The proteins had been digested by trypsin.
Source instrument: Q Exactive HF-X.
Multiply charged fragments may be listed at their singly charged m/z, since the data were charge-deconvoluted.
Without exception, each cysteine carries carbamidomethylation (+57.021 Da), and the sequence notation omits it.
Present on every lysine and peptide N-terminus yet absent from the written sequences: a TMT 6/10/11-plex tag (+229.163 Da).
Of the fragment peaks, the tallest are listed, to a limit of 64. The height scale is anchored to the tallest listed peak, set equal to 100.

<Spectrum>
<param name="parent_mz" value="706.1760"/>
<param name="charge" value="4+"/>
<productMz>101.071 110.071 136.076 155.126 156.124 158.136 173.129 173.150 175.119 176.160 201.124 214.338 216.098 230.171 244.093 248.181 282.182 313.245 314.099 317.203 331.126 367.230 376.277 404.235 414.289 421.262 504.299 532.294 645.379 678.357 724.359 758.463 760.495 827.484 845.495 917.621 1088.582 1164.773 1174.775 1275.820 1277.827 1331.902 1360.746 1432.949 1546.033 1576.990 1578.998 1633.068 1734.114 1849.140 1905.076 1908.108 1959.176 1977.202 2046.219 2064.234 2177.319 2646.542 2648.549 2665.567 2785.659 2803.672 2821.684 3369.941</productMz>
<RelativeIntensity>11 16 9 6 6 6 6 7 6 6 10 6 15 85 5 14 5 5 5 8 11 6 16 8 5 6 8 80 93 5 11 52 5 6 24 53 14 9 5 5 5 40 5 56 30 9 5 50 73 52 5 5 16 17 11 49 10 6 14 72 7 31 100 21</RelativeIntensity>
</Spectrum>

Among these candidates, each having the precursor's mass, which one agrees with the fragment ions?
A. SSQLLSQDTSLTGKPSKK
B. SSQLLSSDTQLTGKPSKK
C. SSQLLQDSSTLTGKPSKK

A fits best.

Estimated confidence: near certain
Interpreted peaks: Imm-Q = 101.071 | int. LS-28 = 173.129 | int. LS = 201.124 | int. SQ = 216.098 | cleaved tag = 230.171 | int. QD = 244.093 | b(1) = 317.203 | int. SQD = 331.126 | y(1) = 376.277 | b(2) = 404.235 | a(3) = 504.299 | b(3) = 532.294 | b(4) = 645.379 | b(5) = 758.463 | b(6)-18 = 827.484 | b(6) = 845.495 | y(4) = 917.621 | b(8) = 1088.582 | y(6) = 1331.902 | y(7) = 1432.949 | y(8) = 1546.033 | y(9) = 1633.068 | y(10) = 1734.114 | y(11) = 1849.140 | b(14) = 1905.076 | y(12)-18 = 1959.176 | y(12) = 1977.202 | y(13)-18 = 2046.219 | y(13) = 2064.234 | y(14) = 2177.319 | precursor = 2821.684